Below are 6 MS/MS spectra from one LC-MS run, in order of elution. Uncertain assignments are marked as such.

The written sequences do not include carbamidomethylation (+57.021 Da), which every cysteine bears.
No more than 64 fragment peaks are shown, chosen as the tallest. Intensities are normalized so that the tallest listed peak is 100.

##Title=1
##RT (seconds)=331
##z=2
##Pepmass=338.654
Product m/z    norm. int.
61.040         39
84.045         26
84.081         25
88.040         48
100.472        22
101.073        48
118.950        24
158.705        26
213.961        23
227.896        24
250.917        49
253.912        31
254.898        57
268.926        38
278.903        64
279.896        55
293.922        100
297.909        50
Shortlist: {"SAGQGQE": "50%"}
Measured neutral mass: 675.293 Da
Identified fragments:
- imm(E-H2O), 84.045

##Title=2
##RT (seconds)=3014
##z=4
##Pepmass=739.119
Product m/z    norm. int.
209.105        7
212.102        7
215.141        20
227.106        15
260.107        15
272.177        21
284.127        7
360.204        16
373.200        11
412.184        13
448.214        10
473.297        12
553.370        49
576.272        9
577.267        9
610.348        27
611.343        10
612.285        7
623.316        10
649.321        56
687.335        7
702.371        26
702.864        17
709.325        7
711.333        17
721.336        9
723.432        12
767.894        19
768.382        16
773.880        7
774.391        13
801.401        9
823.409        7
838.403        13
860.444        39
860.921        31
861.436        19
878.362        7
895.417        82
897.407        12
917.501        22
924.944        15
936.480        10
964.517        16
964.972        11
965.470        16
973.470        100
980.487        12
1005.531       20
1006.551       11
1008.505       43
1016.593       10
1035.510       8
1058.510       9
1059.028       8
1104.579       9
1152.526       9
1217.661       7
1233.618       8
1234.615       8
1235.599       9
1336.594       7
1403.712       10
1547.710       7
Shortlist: no confident match
Measured neutral mass: 2952.447 Da

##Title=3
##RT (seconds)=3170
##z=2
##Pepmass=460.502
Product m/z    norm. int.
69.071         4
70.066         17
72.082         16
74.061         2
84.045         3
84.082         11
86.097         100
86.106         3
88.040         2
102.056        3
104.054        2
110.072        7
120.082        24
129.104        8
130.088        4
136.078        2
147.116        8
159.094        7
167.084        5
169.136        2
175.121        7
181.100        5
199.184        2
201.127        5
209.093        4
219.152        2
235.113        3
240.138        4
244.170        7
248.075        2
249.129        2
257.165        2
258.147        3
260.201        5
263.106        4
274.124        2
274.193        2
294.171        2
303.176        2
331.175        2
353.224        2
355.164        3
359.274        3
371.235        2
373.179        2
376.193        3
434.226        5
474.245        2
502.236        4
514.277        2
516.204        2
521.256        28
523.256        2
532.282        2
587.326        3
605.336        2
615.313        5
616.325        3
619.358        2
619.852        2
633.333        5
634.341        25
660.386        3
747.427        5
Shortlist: none found
Measured neutral mass: 918.989 Da

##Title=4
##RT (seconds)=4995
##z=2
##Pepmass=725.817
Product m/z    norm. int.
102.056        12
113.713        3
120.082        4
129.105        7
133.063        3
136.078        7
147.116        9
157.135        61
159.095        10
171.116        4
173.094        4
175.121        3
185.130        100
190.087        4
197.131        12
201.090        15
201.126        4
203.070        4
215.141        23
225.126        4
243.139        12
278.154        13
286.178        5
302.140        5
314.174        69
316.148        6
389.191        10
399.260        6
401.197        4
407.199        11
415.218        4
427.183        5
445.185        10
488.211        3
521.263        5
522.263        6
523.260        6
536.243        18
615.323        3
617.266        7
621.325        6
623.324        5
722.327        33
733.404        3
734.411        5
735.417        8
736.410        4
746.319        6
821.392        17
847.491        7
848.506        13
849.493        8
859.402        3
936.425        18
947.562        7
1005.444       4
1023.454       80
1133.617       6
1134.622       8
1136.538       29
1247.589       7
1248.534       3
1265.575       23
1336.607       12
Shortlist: no confident match
Measured neutral mass: 1449.619 Da

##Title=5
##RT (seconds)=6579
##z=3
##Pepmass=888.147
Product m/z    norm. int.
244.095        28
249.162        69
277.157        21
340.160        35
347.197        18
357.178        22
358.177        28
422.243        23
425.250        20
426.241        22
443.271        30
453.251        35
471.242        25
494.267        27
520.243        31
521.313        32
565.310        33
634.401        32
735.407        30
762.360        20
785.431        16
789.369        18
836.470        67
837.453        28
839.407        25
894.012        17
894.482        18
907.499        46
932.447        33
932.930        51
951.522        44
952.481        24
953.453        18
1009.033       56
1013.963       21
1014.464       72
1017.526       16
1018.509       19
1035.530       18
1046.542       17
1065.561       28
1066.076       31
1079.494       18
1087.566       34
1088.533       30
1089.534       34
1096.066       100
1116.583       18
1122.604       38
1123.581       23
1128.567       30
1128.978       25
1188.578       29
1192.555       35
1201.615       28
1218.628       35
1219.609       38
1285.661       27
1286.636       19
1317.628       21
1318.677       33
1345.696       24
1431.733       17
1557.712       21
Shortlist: no reliable match
Measured neutral mass: 2661.419 Da

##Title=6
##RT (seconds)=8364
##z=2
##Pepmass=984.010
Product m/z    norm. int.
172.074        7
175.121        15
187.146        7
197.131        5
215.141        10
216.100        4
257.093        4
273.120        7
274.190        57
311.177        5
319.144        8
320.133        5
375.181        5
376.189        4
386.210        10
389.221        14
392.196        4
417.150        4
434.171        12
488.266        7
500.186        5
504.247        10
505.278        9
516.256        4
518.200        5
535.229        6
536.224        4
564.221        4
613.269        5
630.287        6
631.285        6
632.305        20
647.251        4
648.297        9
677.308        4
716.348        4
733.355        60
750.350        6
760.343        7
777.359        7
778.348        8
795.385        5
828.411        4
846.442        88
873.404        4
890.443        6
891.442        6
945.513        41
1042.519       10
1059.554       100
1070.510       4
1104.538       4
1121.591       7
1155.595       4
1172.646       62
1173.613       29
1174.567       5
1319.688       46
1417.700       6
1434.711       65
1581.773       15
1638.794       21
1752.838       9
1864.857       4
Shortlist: no reliable match
Measured neutral mass: 1966.005 Da

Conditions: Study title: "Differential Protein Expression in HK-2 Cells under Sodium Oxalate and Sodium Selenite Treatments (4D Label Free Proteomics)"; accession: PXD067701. The sample was obtained from Homo sapiens. Sample details: strain: HK-2; material: cells. Protein cleavage by trypsin. Spectra were recorded on Q Exactive using HCD fragmentation.